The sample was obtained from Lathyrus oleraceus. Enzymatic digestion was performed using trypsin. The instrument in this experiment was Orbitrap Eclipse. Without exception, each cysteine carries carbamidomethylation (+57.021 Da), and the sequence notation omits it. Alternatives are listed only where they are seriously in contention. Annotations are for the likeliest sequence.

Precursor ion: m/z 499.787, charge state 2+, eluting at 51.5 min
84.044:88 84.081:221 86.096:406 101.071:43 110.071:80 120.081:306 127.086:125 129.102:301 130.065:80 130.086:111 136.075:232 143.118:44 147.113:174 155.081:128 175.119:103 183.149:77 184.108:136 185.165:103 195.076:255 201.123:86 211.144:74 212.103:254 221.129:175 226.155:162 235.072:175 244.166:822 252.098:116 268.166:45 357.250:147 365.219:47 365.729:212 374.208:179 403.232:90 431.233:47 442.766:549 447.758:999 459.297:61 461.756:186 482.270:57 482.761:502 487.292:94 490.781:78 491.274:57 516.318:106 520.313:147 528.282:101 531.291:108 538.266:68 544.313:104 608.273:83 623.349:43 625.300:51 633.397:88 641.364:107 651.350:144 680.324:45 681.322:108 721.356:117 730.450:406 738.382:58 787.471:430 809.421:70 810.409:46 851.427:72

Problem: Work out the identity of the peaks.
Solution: 147.113 y1, 244.166 y2, 357.250 y3, 520.313 y4, 633.397 y5, 730.450 y6, 365.729 y6²⁺, 787.471 y7, 442.766 y8²⁺, 212.103 b2, 129.102 y1-H2O, 130.086 y1-NH3, 226.155 y2-H2O, 195.076 b2-NH3, 252.098 b3-NH3, 625.300 b6-NH3, 738.382 b7-NH3, 184.108 a2, 490.781 precursor-H2O²⁺, 491.274 precursor-NH3²⁺, 127.086 int(PG-CO), 155.081 int(PG), 183.149 int(PL-CO), 211.144 int(PL), 268.166 int(GPL), 365.219 int(PGPL), 374.208 int(PLY), 487.292 int(PLYL), 528.282 int(PGPLY), 641.364 int(PGPLYL), 84.081 imm. K-NH3, 86.096 imm. L/I, 136.075 imm. Y

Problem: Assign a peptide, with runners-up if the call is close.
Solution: NPGPLYLPK [firm]

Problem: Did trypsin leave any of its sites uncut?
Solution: There are none.

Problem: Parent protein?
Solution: soluble epoxide hydrolase (KIW84_040947, A0A9D4XA83, Pisum sativum), residues 219 to 227.

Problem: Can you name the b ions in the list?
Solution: b2.

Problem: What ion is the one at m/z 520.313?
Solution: Assignment for m/z 520.313: y4, i.e. the last 4 residues (YLPK), charge 1+.